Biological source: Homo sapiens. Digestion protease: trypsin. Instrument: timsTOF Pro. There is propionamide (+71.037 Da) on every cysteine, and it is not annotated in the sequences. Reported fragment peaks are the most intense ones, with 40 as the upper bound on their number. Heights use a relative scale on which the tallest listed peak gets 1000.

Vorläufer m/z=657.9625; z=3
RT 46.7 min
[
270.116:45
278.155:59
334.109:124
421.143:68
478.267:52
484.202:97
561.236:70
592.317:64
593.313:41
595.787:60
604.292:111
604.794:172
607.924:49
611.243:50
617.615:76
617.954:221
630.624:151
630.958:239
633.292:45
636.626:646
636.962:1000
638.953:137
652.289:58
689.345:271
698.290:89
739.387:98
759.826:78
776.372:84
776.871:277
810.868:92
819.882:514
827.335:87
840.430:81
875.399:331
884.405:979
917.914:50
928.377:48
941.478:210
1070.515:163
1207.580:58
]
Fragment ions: 278.155 = y2 +MK, 478.267 = y4 +SI, 592.317 = y5 +N, 739.387 = y6 +F, 840.430 = y7 +T, 941.478 = y8 +T, 1070.515 = y9 +E, 1207.580 = y10 +H, 604.292 = y10 2+, 689.345 = y12 2+ +GI, 776.372 = y13 2+ +C, 819.882 = y14 2+ +S, 884.405 = y15 2+ +E, 638.953 = y16 3+ +M(+15.99), 334.109 = b3 +GM(+15.99)E, 421.143 = b4 +S, 595.787 = y10-NH3 2+, 810.868 = y14-H2O 2+, 875.399 = y15-H2O 2+, 636.626 = p-CH4SO 3+, 652.289 = p-NH3 3+, 636.962 = p-CH4SO 3+ isotope
Candidates, best first:
1. GM(+15.99)ESCGIHETTFNSIMK - almost certain
Mods: oxidation on M2 | Precursor mass error: +6.1 ppm | Explained intensity: 74% | Bond coverage: 13 of 16 | Cleavage: one end was not made by the enzyme | Order not fixed by the main ion series: G6-I7, S14-I15, M16-K17